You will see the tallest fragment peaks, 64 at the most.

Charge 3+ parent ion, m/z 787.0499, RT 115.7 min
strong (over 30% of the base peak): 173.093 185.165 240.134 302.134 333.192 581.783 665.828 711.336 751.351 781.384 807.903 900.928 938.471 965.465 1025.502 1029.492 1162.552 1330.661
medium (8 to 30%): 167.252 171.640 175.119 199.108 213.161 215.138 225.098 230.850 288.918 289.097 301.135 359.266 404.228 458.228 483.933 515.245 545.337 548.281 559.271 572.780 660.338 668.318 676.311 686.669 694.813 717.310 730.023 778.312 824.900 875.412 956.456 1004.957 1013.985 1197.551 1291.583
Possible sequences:
1. TAEKEGELGNPAHSGGIYGSAWK [0.99]
Chemical formula: C103H155N29O35 | Precursor mass error: +1.6 ppm | Bonds covered: 15 of 22 | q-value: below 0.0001 | Observed mass: 2358.128 Da | Stretches of unproven order: T1-A2, G6-E7, P11-A12, G15-I17, G19-S20, W22-K23
Fragment annotation:
mz,ion
173.093,b2
225.098,int HS
302.134,b3
333.192,y2
404.228,y3
458.228,b9 2+
515.245,b10 2+
548.281,y5
559.271,b5
572.780,y11-H2O 2+
581.783,y11 2+
665.828,y13 2+
686.669,y20 3+
711.336,y6
751.351,y15 2+
781.384,prec-NH3 3+
807.903,y16 2+
824.900,b17 2+
900.928,y18 2+
938.471,y9
956.456,y19-H2O 2+
965.465,y19 2+
1004.957,b21-H2O 2+
1013.985,b21 2+
1025.502,y10
1029.492,b10
1162.552,y11
1197.551,b12
1330.661,y13

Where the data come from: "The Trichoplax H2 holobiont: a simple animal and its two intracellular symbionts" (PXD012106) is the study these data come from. The sample was obtained from Trichoplax sp. H2. The sample: material: whole animals. Digestion was done with trypsin. Data were collected with HCD fragmentation on Q Exactive.